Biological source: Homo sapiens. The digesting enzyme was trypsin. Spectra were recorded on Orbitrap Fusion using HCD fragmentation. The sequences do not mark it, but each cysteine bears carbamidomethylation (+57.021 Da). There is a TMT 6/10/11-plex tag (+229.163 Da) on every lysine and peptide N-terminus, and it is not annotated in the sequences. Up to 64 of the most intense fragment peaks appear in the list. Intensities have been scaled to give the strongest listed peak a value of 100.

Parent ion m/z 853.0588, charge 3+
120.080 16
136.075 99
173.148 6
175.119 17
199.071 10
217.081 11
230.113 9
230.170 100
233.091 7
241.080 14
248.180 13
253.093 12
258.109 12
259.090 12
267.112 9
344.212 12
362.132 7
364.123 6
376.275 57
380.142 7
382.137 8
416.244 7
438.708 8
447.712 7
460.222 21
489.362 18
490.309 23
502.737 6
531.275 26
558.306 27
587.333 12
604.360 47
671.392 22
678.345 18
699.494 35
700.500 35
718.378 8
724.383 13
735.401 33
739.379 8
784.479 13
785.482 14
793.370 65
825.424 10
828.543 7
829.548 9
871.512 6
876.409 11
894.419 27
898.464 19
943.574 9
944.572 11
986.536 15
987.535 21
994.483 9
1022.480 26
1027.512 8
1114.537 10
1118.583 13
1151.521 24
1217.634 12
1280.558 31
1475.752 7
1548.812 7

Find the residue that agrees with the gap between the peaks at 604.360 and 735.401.
Spacing 131.041 -> methionine (M), residue mass 131.040.

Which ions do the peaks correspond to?
376.275 (y1 +K) | 604.360 (y3 +NN) | 735.401 (y4 +M) | 898.464 (y5 +Y) | 1027.512 (y6 +E) | 1114.537 (y7 +S) | 416.244 (b1 +W) | 531.275 (b2 +D) | 678.345 (b3 +F) | 793.370 (b4 +D) | 894.419 (b5 +T) | 1022.480 (b6 +Q) | 1151.521 (b7 +E) | 1280.558 (b8 +E) | 587.333 (y3-NH3) | 718.378 (y4-NH3) | 876.409 (b5-H2O) | 994.483 (a6) | 199.071 (internal DT-H2O) | 217.081 (internal DT) | 230.113 (internal TQ) | 241.080 (internal EE-H2O) | 258.109 (internal QE) | 259.090 (internal EE) | 362.132 (internal EYS-H2O) | 380.142 (internal EYS) | 120.080 (immonium F) | 136.075 (immonium Y) | 230.170 (whole tag)

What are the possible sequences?
WDFDTQEEYSEYMNNK
Probability: 0.99

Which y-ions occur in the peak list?
y1, y3, y4, y5, y6 and y7.

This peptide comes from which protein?
Protein Red (IK, Q13123), residues 481 to 496.